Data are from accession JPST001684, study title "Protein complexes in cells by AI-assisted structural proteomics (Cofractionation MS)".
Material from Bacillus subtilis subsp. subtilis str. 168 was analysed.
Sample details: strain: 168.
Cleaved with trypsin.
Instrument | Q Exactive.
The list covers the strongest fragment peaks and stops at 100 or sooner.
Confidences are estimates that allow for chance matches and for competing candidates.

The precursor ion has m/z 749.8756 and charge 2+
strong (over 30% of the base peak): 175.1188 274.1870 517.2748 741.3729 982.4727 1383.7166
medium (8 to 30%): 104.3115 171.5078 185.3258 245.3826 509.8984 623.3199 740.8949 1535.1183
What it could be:
#1 DRTIHMIDVNER | good
PTMs: none | Calculated mass: 1497.7358 Da | Matched intensity: 66% | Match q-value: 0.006 | From protein: Uncharacterized protein YbxB (ybxB, P37872) | Protein's organism: Bacillus subtilis
What each peak is:
- y1, 175.1188
- y4, 517.2748
- b5, 623.3199
- precursor-NH3++, 741.3729
- b8, 982.4727
- y11, 1383.7166